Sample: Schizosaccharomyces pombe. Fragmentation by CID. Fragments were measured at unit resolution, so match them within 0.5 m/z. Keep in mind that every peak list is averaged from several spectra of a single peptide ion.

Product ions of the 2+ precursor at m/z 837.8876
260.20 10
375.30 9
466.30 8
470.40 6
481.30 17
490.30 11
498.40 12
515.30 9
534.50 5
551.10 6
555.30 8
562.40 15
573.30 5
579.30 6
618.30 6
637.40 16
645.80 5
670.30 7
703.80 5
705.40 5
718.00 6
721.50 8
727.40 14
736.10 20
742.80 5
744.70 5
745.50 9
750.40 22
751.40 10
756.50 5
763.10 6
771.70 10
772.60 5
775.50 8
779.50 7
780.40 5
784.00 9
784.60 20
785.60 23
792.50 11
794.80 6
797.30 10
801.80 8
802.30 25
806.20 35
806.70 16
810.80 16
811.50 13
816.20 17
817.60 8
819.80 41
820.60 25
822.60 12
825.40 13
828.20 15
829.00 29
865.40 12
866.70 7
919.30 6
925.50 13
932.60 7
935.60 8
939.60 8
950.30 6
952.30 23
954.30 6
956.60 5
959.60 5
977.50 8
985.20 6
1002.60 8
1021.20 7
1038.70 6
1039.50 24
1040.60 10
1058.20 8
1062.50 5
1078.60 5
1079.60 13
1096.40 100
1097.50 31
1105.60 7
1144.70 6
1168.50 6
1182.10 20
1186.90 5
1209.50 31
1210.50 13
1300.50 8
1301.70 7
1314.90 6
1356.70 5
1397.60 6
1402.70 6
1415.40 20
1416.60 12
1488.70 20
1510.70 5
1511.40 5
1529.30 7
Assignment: FGNM[Oxidation]LGSSDLFDDIK
How sure: almost certain
Modified residues: oxidation on M4; Elemental formula: C73H111N17O26S; Calculated monoisotopic mass: 1673.7607 Da; Source protein: Phospholipid:diacylglycerol acyltransferase (plh1, O94680); Position in protein: 90-104; Residues the ladder does not order: F1-G2, I14-K15
Marked peaks: 260.20 [y2], 375.30 [y3], 466.30 [b4], 490.30 [y4], 551.10 [a5], 579.30 [b5], 618.30 [b6-H2O], 637.40 [y5], 705.40 [b7-H2O], 736.10 [y13++], 750.40 [y6], 751.40 [y6 isotope], 829.00 [prec-H2O++], 865.40 [y7], 925.50 [b9], 952.30 [y8], 1039.50 [y9], 1040.60 [y9 isotope], 1078.60 [y10-H2O], 1096.40 [y10], 1097.50 [y10 isotope], 1168.50 [b11-NH3], 1209.50 [y11], 1210.50 [y11 isotope], 1300.50 [b12], 1301.70 [b12 isotope], 1356.70 [y12], 1397.60 [b13-H2O], 1415.40 [b13], 1416.60 [b13 isotope]